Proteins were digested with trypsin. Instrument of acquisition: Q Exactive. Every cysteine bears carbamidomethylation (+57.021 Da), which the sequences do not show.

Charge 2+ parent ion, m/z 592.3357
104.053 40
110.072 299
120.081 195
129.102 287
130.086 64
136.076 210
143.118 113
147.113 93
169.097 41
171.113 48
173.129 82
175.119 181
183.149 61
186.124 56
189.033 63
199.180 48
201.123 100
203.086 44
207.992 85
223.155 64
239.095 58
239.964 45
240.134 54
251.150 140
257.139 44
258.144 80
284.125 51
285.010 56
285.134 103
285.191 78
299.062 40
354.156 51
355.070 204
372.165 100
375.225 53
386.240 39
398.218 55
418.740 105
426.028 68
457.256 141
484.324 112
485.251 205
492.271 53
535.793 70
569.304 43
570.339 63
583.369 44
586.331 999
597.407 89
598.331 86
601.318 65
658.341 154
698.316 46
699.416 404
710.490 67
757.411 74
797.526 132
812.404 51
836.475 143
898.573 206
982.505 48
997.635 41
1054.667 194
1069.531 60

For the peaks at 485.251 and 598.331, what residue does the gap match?
Observed difference: 113.080. Matching residue: leucine or isoleucine (L/I). Residue mass: 113.084.

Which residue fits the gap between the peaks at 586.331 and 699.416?
Delta = 113.085; match: leucine or isoleucine (L/I) (residue mass 113.084).

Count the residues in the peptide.
10 residues.

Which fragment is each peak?
y1 (175.119); y5 (586.331); y6 (699.416); y7 (836.475); y7^2 (418.740); y8^2 (492.271); y9^2 (535.793); b2 (201.123); b4 (485.251); b5 (598.331); y5-NH3 (569.304); a2 (173.129); a4 (457.256); a5 (570.339); internal HL-CO (223.155); internal HL (251.150); internal FH-CO (257.139); internal FH (285.134); internal SFH-H2O (354.156); internal SFH (372.165); internal FHL (398.218); immonium H (110.072); immonium F (120.081)

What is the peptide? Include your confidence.
ISFHLPINSR
Est. probability: 99%

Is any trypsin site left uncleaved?
None.